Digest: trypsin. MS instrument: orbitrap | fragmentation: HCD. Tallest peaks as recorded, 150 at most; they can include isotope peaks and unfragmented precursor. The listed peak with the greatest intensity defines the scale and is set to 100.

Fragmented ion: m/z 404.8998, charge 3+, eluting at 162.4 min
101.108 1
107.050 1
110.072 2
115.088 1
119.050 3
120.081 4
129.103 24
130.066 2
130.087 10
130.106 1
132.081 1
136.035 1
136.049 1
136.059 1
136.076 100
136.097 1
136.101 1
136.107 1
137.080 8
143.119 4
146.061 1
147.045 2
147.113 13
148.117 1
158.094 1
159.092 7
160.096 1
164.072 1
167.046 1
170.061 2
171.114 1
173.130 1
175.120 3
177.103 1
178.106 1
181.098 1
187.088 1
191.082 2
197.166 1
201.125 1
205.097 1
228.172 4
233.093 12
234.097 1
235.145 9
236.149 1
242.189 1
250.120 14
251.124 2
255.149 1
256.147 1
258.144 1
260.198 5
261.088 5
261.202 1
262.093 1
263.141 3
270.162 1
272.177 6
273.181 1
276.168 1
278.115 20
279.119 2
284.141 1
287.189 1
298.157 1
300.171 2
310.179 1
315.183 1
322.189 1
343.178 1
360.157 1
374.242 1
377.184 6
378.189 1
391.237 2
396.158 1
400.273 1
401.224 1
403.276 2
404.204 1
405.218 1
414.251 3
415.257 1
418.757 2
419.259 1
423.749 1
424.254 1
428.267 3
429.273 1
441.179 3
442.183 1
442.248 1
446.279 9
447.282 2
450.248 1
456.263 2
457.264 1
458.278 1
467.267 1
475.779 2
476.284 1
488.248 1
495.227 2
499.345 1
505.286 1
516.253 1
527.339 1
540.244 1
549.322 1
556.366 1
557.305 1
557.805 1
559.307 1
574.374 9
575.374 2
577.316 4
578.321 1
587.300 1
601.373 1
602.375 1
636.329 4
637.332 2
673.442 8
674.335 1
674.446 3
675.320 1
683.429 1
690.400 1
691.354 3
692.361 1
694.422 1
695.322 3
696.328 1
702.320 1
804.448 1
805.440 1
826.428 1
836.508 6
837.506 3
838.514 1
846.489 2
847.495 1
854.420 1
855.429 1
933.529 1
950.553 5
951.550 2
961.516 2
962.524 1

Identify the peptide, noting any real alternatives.
1. VYNYVKWIK, 0.99

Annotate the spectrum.
y1 = 147.113; y2 = 260.198; y3 = 446.279; y4 = 574.374; y5 = 673.442; y6 = 836.508; y6++ = 418.757; y7 = 950.553; y7++ = 475.779; b2 = 263.141; b3 = 377.184; b4 = 540.244; y1-H2O = 129.103; y1-NH3 = 130.087; y2-H2O = 242.189; y3-H2O = 428.267; y4-H2O = 556.366; y7-NH3 = 933.529; y7-NH3++ = 467.267; b3-NH3 = 360.157; a2 = 235.145; internal VK = 228.172; internal YN-CO = 250.120; internal WI-CO = 272.177; internal YN = 278.115; internal KW-CO = 287.189; internal WI = 300.171; internal KW = 315.183; internal YVK = 391.237; internal VKW = 414.251; internal YNY = 441.179; internal VKWI = 527.339; internal YVKW = 577.316; immonium K = 101.108; immonium Y = 136.076; immonium W = 159.092; y1-H2O M+1 = 130.106; y1 M+1 = 148.117; immonium W M+1 = 160.096; a2 M+1 = 236.149; internal YN-CO M+1 = 251.124; y2 M+1 = 261.202; internal WI-CO M+1 = 273.181; internal YN M+1 = 279.119; b3 M+1 = 378.189; internal VKW M+1 = 415.257; y6++ M+1 = 419.259; y3-H2O M+1 = 429.273; internal YNY M+1 = 442.183; y3 M+1 = 447.282; y7++ M+1 = 476.284; y4 M+1 = 575.374; internal YVKW M+1 = 578.321; y5 M+1 = 674.446; y6 M+1 = 837.506; y6 M+2 = 838.514; y7 M+1 = 951.550

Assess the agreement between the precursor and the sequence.
The calculated m/z is 404.8974, so the error is +6.0 ppm.

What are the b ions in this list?
b2, b3 and b4.

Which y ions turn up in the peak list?
y1, y2, y3, y4, y5, y6 and y7.